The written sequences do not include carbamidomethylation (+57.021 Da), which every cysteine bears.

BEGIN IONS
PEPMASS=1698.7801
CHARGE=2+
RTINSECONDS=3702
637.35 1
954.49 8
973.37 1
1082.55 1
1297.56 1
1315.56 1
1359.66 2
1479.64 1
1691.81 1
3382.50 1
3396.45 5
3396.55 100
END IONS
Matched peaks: 637.35 [y5], 954.49 [y8], 1082.55 [y9], 1359.66 [y11], 1691.81 [y14], 973.37 [b7], 1315.56 [b10], 1297.56 [b10-H2O], 3396.55 [prec]
Putative peptide: ENQWDNWQTLYGGIQGFNYQPGYEYVVK
Probability: 90%
PTMs: none | Chemical formula: C158H214N38O47 | Calculated monoisotopic mass: 3395.5524 Da | Precursor mass error: -2.0 ppm

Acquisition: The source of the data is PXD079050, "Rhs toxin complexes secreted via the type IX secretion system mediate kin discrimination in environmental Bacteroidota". The sample was taken from Chryseobacterium nematophagum. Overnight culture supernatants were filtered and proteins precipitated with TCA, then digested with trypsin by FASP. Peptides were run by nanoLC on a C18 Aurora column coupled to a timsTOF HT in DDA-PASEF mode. Experimental condition: material: culture supernatant (secreted proteins); genotype: wild type; time: overnight culture; extract: TCA precipitation. Enzyme: trypsin. Source instrument: timsTOF HT.